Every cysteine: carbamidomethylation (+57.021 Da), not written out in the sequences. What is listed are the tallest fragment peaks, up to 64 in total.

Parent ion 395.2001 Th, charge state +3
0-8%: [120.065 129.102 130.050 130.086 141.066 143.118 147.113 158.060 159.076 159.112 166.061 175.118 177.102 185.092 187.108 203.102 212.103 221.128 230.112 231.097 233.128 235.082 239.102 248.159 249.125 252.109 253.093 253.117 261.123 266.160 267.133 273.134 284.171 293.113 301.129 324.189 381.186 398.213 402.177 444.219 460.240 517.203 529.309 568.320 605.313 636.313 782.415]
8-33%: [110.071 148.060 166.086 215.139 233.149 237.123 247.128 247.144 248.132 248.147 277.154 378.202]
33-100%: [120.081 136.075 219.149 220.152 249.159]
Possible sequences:
1. TYHDVGLNHK [probable]
Mods: none | Chemical formula: C52H78N16O16 | Monoisotopic mass: 1182.5782 Da | Precursor error: +0.3 ppm | Protein match: NDRG family member 4 (NDRG4, A0AAA9SKQ0) | Species: Bos taurus | Measured neutral mass: 1182.578 Da | Cleavage: one end was not made by the enzyme
Fragment matches:
136.075,immonium Y
110.071,immonium H
237.123,a2
129.102,y1-H2O
147.113,y1
130.086,y1-NH3
568.320,y5
782.415,y7
460.240,y8++
284.171,y2
398.213,y3
517.203,b4
266.160,y2-H2O
381.186,y3-NH3
402.177,b3

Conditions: The sample analysed here came from Bos taurus. Rod outer segments in LiP buffer, calmodulin titration, 5 min proteinase K or water, boiled, deoxycholate, TCEP/iodoacetamide, trypsin/Lys-C, C18 cleanup; Easy-nLC 1200 C18 120 min gradient, Orbitrap Exploris 480, 41-window DIA; pooled DDA for library. Conditions of this sample: material: rod outer segment membranes. Peptides were generated by digestion with trypsin. The peptide ions were fragmented by HCD; the mass spectrometer was Orbitrap Exploris 480.